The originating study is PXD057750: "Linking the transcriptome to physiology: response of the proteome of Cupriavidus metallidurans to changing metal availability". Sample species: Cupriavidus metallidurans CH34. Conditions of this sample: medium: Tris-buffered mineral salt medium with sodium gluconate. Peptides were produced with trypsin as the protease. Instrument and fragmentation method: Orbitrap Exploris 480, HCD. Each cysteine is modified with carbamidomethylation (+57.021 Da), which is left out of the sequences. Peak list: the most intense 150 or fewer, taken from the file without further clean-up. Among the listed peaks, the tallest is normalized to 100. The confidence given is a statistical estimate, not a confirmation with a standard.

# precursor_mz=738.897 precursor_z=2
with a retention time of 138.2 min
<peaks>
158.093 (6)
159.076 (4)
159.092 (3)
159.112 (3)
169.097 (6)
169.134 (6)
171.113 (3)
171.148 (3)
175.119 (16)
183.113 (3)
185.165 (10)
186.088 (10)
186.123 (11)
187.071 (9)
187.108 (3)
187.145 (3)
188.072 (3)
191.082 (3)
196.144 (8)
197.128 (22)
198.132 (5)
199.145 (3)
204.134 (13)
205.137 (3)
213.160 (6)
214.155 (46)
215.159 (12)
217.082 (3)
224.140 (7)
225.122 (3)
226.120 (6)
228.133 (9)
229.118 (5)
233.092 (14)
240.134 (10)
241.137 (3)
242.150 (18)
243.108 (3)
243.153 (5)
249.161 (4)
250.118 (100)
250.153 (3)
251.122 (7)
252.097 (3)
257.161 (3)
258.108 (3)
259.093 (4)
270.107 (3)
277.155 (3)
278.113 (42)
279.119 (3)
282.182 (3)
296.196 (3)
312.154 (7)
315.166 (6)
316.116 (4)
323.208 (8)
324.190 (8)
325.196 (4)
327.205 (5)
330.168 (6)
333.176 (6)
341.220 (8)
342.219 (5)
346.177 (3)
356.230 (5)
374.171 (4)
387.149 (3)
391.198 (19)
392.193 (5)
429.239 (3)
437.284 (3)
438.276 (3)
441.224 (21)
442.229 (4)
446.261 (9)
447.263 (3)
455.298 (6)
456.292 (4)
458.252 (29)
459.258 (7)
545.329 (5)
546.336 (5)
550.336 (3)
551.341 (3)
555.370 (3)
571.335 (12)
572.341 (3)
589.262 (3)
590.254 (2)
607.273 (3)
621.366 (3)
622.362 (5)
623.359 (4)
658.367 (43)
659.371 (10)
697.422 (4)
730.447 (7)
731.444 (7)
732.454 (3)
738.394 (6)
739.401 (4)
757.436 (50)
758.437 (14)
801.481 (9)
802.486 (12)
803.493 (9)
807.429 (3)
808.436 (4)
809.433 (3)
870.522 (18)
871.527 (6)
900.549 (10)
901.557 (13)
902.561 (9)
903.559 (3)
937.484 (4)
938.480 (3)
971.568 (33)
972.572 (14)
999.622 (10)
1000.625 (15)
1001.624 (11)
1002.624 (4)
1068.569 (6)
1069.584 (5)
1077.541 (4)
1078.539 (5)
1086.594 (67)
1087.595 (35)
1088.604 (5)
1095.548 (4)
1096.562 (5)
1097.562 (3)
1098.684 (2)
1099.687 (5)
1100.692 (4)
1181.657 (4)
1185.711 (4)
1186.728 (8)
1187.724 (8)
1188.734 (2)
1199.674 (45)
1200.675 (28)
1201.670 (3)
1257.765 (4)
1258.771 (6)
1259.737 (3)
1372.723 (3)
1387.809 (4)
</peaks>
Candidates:
1) NYIDTLVSLPWR 0.99
Molecular formula: C69H105N17O19
Calculated monoisotopic mass: 1475.7773 Da
Share of listed intensity explained: 52%
Backbone bonds with an ion: 9 of 11
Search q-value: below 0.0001
Source protein: Lon protease (lon, Q1LM64)
Order taken from the database: N1-Y2, P10-W11
Peak identities:
y1: 175.12
y3: 458.25
y4: 571.34
y5: 658.37
y6: 757.44
y7: 870.52
y8: 971.57
y9: 1086.59
y10: 1199.67
b2: 278.11
b3: 391.20
b5: 607.27
y1-NH3: 158.09
y3-NH3: 441.22
b3-NH3: 374.17
b5-H2O: 589.26
a2: 250.12
int(VS-CO): 159.11
int(VS-H2O): 169.10
int(LV-CO): 185.17
int(VS): 187.11
int(LV): 213.16
int(DT): 217.08
int(ID): 229.12
int(YI-CO): 249.16
int(YI): 277.16
int(IDT-H2O): 312.15
int(IDT): 330.17
imm W: 159.09
a2 isotope: 251.12
b2 isotope: 279.12
y3-NH3 isotope: 442.23
y3 isotope: 459.26
y4 isotope: 572.34
y5 isotope: 659.37
y6 isotope: 758.44
y7 isotope: 871.53
y8 isotope: 972.57
y9 isotope: 1087.60
y9 2nd isotope: 1088.60
y10 isotope: 1200.68
y10 2nd isotope: 1201.67